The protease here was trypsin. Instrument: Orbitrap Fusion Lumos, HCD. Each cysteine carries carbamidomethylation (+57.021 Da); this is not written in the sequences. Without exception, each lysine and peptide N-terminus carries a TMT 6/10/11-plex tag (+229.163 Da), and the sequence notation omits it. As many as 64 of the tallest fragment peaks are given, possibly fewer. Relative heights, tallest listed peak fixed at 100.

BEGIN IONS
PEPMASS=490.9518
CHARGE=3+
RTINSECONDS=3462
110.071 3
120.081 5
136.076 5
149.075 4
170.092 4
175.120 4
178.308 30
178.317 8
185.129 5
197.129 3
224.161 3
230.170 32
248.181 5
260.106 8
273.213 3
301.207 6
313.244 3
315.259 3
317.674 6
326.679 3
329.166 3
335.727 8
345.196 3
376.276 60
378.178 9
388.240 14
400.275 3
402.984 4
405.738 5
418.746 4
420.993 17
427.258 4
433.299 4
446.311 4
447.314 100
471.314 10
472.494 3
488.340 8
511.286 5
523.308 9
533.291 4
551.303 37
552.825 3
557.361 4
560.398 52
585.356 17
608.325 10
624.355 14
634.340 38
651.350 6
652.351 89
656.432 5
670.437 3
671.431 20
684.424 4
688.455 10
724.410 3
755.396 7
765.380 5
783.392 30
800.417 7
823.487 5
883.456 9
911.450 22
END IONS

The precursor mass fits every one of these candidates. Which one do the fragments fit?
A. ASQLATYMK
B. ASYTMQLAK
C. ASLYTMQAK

It's B: ASYTMQLAK. Tally of matched b and y ions: 3 for A, 11 for B and 5 for C.

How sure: 99%
What each peak is: 136.076 (Y immonium); 185.129 (internal LA); 224.161 (y2++); 230.170 (cleaved tag); 260.106 (internal MQ); 273.213 (a1); 301.207 (b1); 376.276 (y1); 388.240 (b2); 447.314 (y2); 523.308 (a3); 533.291 (b3-H2O); 551.303 (b3); 560.398 (y3); 624.355 (a4); 634.340 (b4-H2O); 652.351 (b4); 671.431 (y4-NH3); 688.455 (y4); 755.396 (a5); 765.380 (b5-H2O); 783.392 (b5); 883.456 (a6); 911.450 (b6)